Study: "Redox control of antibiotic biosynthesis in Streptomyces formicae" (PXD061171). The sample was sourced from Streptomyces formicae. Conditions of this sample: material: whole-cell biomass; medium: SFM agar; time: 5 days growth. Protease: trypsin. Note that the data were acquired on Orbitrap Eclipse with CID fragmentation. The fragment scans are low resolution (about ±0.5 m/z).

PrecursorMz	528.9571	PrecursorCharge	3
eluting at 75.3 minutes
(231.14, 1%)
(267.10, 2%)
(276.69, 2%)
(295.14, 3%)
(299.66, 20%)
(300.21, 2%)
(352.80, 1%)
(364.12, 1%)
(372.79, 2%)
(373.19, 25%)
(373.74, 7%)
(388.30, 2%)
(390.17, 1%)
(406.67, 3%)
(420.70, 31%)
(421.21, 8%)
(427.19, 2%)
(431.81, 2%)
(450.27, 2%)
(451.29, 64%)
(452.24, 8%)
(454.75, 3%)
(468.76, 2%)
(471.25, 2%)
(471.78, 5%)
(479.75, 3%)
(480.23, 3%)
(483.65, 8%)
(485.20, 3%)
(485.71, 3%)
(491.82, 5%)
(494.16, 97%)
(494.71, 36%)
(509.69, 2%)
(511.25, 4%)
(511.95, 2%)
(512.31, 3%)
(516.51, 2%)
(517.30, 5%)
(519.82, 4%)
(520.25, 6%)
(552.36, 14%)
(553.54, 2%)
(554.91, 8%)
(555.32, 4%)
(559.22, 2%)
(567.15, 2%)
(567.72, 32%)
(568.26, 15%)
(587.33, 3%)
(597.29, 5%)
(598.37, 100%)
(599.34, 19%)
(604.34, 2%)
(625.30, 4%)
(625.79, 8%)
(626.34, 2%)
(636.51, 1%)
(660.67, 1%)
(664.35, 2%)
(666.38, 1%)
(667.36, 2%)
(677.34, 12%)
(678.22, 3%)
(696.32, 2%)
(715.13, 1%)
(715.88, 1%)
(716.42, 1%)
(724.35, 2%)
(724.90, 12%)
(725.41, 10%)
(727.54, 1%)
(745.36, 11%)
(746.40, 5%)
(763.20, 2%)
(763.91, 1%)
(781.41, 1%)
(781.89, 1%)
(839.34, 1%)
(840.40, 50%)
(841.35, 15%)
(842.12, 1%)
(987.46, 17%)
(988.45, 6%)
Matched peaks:
451.29  y1+ +K[TMTpro]
598.37  y2+ +F
299.66  y2++
745.36  y3+ +F
373.19  y3++
454.75  y4++ +Y
511.95  y5++ +N
677.34  b3+ +[TMTpro]-EEN
840.40  b4+ +Y
420.70  b4++
987.46  b5+ +F
494.16  b5++
567.72  b6++ +F
485.20  b5-H2O++
452.24  y1+ 13C
599.34  y2+ 13C
678.22  b3+ 13C
746.40  y3+ 13C
841.35  b4+ 13C
988.45  b5+ 13C
Candidate peptides: {"[TMTpro]-EENYFFK[TMTpro]": 0.99}
Modified residues: a TMTpro tag on the N-terminus and a TMTpro tag on K7 | Intensity explained: 67% | Bonds covered: 5 of 6 | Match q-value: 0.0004 | Protein: Methionine--tRNA ligase (metG, A0ABY3WHZ4) | Protein positions: 178-184 | Precursor neutral mass: 1583.849 Da | Order taken from the database: E1-E2